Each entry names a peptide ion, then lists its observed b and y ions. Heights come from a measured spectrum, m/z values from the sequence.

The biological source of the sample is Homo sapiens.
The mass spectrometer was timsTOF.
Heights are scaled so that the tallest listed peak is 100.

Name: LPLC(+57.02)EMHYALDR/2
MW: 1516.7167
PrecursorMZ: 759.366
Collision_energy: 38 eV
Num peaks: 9
474.267 46 y4
484.259 60 b4
613.301 50 b5
637.330 69 y5
744.342 100 b6
774.389 81 y6
905.430 54 y7
1034.472 58 y8
1194.503 86 y9

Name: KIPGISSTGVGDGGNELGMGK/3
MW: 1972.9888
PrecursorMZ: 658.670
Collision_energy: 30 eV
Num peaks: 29
335.175 34 y3
392.196 49 y4
421.243 89 b9++
470.777 36 b10++
489.221 90 y10++
499.287 100 b11++
505.280 40 y5
509.345 60 b5
556.801 89 b12++
595.777 24 y13++
596.377 42 b6
613.822 38 b14++
634.323 39 y6
646.301 31 y14++
735.365 48 b16++
748.366 34 y7
784.456 29 b8
805.387 36 y8
841.478 54 b9
862.409 98 y9
866.912 39 y19++
923.454 24 y20++
940.546 36 b10
977.436 22 y10
997.568 46 b11
1034.457 22 y11
1112.595 36 b12
1133.526 28 y12
1190.547 28 y13

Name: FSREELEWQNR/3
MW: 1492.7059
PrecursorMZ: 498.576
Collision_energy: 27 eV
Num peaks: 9
325.151 57 b5++
417.220 27 y3
539.254 53 b8++
603.300 48 y4
630.310 100 y9++
649.294 35 b5
732.342 55 y5
762.378 23 b6
891.421 27 b7

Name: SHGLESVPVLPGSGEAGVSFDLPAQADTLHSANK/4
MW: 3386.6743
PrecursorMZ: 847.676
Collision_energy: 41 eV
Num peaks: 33
282.120 16 b3
332.193 33 y3
419.225 33 y4
524.246 43 b5
556.284 28 y5
578.291 57 y11++
611.278 20 b6
626.818 56 y12++
669.368 21 y6
683.360 54 y13++
710.347 31 b7
770.416 35 y7
787.894 82 b17++
807.400 27 b8
814.407 75 y15++
857.923 38 y16++
885.442 37 y8
906.468 77 b9
907.458 54 y17++
935.968 63 y18++
956.480 31 y9
1019.552 44 b10
1036.008 50 y20++
1064.519 46 y21++
1068.534 14 b22++
1084.538 39 y10
1116.605 31 b11
1136.546 43 y23++
1155.575 42 y11
1185.072 100 y24++
1241.614 45 y25++
1252.628 29 y12
1309.640 28 b27++

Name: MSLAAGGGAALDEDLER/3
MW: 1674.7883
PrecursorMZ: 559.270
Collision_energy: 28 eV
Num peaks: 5
531.260 63 b6
532.273 52 y4
637.305 23 y13++
729.365 100 y15++
772.881 50 y16++

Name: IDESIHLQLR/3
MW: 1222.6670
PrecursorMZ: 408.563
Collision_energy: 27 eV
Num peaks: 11
288.203 42 y2
333.706 34 y5++
390.248 63 y6++
416.262 14 y3
433.764 50 y7++
529.346 100 y4
555.799 41 y9++
666.405 55 y5
695.336 21 b6
779.489 39 y6
866.521 70 y7